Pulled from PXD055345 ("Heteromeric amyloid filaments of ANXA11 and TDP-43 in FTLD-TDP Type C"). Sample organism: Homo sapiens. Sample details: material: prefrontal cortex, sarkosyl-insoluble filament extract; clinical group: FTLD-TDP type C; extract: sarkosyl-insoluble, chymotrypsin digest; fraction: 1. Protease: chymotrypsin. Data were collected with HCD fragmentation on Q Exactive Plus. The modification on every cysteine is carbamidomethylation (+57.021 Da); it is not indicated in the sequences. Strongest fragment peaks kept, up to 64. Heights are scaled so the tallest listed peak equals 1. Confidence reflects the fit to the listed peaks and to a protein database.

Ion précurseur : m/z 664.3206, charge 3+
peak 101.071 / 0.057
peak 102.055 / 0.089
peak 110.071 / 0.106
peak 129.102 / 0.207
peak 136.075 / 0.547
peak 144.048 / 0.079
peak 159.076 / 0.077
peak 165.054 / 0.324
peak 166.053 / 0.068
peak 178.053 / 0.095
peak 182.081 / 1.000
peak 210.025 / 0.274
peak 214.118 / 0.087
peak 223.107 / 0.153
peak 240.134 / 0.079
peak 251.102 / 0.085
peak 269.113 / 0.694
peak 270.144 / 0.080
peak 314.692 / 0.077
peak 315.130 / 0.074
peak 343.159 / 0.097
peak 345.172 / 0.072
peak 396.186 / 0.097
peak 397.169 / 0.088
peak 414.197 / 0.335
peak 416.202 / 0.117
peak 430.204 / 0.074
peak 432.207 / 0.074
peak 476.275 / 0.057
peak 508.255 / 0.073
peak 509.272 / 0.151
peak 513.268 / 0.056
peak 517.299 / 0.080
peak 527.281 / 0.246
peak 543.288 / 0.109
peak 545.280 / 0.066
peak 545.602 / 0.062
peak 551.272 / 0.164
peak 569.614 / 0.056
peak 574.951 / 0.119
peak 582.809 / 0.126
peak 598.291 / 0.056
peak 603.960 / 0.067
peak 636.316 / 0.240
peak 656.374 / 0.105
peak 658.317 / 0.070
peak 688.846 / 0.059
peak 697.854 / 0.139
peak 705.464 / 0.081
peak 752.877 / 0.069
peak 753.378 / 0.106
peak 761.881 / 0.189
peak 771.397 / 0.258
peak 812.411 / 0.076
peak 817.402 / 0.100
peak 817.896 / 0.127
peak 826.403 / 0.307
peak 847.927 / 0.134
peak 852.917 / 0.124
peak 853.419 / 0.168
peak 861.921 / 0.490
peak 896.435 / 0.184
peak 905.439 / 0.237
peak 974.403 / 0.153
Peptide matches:
1. TGRDIIDKQHTEQEASY	confident
Monoisotopic mass: 1989.9392 Da; Error: +0.4 ppm; Intensity explained: 56%; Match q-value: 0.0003; Protein: Unconventional myosin-Id (MYO1D, O94832); Protein positions: 322-338; Measured neutral mass: 1989.940 Da
Peak assignments: 101.071 -> immonium Q; 102.055 -> immonium E; 110.071 -> immonium H; 136.075 -> immonium Y; 159.076 -> b2; 182.081 -> y1; 251.102 -> y2-H2O; 269.113 -> y2; 430.204 -> b4; 543.288 -> b5; 582.809 -> b10^2+; 656.374 -> b6; 658.317 -> precursor-H2O^3+; 688.846 -> b12-H2O^2+; 697.854 -> b12^2+; 752.877 -> b13-H2O^2+; 753.378 -> b13-H2O^2+ isotope; 761.881 -> b13^2+; 771.397 -> b7; 817.402 -> b14-H2O^2+; 817.896 -> b14-NH3^2+; 826.403 -> b14^2+; 852.917 -> b15-H2O^2+; 853.419 -> b15-H2O^2+ isotope; 861.921 -> b15^2+; 896.435 -> b16-H2O^2+; 905.439 -> b16^2+